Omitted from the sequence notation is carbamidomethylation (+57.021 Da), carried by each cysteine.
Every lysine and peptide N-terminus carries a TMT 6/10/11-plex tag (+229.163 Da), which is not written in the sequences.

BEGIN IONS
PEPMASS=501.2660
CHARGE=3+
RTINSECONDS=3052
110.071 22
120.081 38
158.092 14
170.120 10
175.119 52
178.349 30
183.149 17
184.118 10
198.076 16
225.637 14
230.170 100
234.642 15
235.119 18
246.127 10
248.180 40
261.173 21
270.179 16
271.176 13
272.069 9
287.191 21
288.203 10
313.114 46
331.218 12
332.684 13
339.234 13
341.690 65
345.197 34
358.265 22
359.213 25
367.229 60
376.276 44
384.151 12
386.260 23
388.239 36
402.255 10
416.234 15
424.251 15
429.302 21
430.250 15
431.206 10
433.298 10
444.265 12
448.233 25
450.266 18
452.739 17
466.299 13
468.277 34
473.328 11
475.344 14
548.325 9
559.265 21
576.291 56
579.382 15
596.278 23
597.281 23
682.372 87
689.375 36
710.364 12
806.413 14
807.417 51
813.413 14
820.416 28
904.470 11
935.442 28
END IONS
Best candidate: HTVDMLQCLR
Confidence in the match: 99%
Elemental formula: C60[13C]4H109N18[15N]O18S2
Theoretical neutral mass: 1500.7744 Da
Protein match: Fanconi anemia core complex-associated protein 100 (FAAP100, Q0VG06)
Protein positions: 645-654
Neutral mass: 1500.776 Da
Residues the ladder does not order: none
Ions assigned: 175.119: y1, 288.203: y2, 448.233: y3, 576.291: y4, 689.375: y5, 820.416: y6, 935.442: y7, 367.229: b1, 184.118: b1++, 468.277: b2, 234.642: b2++, 682.372: b4, 341.690: b4++, 813.413: b5, 158.092: y1-NH3, 271.176: y2-NH3, 431.206: y3-NH3, 559.265: y4-NH3, 450.266: b2-H2O, 225.637: b2-H2O++, 332.684: b4-H2O++, 339.234: a1, 110.071: Imm-H, 230.170: whole tag

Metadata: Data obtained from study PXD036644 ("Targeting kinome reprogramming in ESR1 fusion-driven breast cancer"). Species in the dataset: Homo sapiens and Mus musculus. Conditions of this sample: material: patient-derived xenograft tumor; clinical group: ER-positive breast cancer; fraction: 04. Digested with trypsin. Tandem mass spectra were obtained on LTQ Orbitrap by means of HCD fragmentation.